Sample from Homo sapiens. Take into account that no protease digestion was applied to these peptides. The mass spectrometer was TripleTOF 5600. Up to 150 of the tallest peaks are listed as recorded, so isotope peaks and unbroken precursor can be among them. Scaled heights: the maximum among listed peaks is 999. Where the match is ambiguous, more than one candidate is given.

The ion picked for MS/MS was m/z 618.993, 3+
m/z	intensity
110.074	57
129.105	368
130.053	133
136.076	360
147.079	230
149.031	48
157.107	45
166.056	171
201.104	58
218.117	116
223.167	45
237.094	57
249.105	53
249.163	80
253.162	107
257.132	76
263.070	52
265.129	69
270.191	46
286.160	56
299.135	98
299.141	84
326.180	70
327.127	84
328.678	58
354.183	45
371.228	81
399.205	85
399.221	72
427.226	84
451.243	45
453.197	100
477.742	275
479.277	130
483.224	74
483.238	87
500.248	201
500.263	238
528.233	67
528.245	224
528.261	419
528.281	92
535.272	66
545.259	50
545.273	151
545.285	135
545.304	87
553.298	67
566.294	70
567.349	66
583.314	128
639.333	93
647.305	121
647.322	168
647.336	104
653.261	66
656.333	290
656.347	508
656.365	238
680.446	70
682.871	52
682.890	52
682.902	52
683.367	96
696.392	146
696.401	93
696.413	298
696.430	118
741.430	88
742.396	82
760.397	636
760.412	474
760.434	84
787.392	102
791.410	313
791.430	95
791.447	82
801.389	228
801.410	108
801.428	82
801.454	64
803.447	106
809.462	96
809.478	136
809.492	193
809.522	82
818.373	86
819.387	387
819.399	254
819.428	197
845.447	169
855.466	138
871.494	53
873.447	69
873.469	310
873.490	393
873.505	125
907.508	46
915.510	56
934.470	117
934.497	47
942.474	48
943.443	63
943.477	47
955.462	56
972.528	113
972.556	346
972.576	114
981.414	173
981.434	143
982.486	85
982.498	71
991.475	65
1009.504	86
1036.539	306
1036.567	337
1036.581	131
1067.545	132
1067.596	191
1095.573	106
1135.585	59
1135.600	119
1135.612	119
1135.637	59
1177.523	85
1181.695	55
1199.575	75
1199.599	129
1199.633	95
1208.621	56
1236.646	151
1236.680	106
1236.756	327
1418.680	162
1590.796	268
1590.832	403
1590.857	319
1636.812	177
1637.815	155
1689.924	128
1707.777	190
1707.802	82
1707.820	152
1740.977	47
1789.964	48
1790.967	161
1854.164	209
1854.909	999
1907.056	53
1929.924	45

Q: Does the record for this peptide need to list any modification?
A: Yes: oxidation on M14.

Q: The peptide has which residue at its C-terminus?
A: Methionine, i.e. M.

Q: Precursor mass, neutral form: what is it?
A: Neutral mass: 1853.957 Da; formula: (m/z − 1.00728) × 3.

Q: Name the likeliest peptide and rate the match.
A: RQNEKYYILRPEVM(+15.99) (confident)

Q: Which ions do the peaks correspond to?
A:
  166.056 y1
  647.322 y5
  760.397 y6
  873.490 y7
  1036.539 y8
  1199.599 y9
  399.205 b3
  528.245 b4
  656.347 b5
  328.678 b5(2+)
  819.399 b6
  982.486 b7
  1095.573 b8
  1208.621 b9
  682.871 b10(2+)
  1590.832 b12
  1689.924 b13
  845.447 b13(2+)
  583.314 y5-CH4SO
  696.401 y6-CH4SO
  742.396 y6-H2O
  855.466 y7-H2O
  1135.612 y9-CH4SO
  639.333 b5-NH3
  801.410 b6-H2O
  483.224 b7-NH3(2+)
  787.392 b12-NH3(2+)
  791.410 a6
  500.248 QNEK internal
  553.298 YYIL internal
  136.076 imm. Y

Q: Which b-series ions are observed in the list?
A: b3, b4, b5, b6, b7, b8, b9, b10, b12 and b13.

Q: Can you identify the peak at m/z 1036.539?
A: m/z 1036.539 is identified as y8, representing the last 8 residues (YILRPEVM), charge 1+.

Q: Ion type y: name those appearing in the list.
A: y1, y5, y6, y7, y8 and y9.